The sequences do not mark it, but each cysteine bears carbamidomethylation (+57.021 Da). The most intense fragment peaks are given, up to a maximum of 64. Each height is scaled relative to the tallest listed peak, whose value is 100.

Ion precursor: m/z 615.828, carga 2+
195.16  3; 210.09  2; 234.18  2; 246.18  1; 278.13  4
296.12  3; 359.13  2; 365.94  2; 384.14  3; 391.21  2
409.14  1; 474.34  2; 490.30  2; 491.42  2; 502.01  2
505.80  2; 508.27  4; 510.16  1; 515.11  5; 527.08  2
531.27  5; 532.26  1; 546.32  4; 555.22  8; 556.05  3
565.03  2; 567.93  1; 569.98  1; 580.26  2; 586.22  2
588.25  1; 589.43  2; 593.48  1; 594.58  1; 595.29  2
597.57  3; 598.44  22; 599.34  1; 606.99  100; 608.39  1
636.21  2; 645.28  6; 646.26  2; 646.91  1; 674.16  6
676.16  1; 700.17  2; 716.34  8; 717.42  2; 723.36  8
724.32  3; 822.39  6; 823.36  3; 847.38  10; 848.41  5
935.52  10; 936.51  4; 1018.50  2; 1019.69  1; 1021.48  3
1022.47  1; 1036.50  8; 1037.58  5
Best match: GHTLVSASTVMK
Match probability: 99%
Modified residues: none | Monoisotopic mass: 1229.6438 Da | Intensity explained: 51% | Bond coverage: 4 of 11 | Protein: Large ribosomal subunit protein uL18c (CHLRE_01g052100v5, A8HNJ8) | Position in protein: 73-84 | Species: Chlamydomonas reinhardtii | Observed mass: 1229.641 Da
Peak identities: precursor-H2O++ = 606.99 | y9+ = 935.52 | y10+ = 1036.50 | y7+ = 723.36 | y8+ = 822.39 | y10+ 13C = 1037.58 | b5+ = 508.27 | y8+ 13C = 823.36 | y7+ 13C = 724.32 | b2+ = 195.16 | b3+ = 296.12 | y10-H2O+ = 1018.50 | y10-H2O+ 13C = 1019.69

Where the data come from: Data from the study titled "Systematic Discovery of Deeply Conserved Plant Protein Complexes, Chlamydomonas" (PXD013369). The analysed material came from Chlamydomonas reinhardtii. The sample: run type: fraction series; strain: UTEX 2337 (cell wall-less); material: whole cells; extract: nuclear extract (CelLytic PN kit); method: size exclusion fractionation (BioSep-SEC-s4000), Orbitrap Fusion; fraction: 14. The proteins had been digested by trypsin. Fragments were measured at unit resolution, so match them within 0.5 m/z.